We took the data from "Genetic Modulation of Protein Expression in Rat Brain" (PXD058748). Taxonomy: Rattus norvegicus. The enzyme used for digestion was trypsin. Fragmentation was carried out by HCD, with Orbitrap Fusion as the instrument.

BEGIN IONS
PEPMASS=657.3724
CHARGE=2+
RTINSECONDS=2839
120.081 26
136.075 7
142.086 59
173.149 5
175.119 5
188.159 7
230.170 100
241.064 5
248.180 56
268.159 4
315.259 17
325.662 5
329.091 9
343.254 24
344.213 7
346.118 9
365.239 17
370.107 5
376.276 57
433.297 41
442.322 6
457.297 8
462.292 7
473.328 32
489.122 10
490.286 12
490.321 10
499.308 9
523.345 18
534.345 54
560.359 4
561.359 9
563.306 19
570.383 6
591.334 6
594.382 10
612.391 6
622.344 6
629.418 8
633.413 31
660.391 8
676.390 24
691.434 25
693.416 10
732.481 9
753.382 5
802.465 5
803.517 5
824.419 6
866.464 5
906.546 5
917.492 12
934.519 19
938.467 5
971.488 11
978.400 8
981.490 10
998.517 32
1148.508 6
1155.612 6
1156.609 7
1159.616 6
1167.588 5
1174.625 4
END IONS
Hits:
* [+229.1629]-IFAMMDK[+229.1629], firm, 98%
Mods: a TMT 6/10/11-plex tag on the N-terminus and a TMT 6/10/11-plex tag on K7; Formula: C54[13C]8H102N10[15N]2O14S2; Calculated mass: 1312.7289 Da; Error: +1.0 ppm; Matched intensity: 28%; Bonds covered: 5 of 6; Protein match: Neuronal calcium sensor 1 (Ncs1, P62168); Species: Rattus norvegicus
Peak labels: {"imm. F": 120.081, "intact tag": 230.170, "a1": 315.259, "b1": 343.254, "y1": 376.276, "b2": 490.321, "b3": 561.359, "y3": 622.344, "y4": 753.382, "y5": 824.419, "b6": 938.467, "y6": 971.488}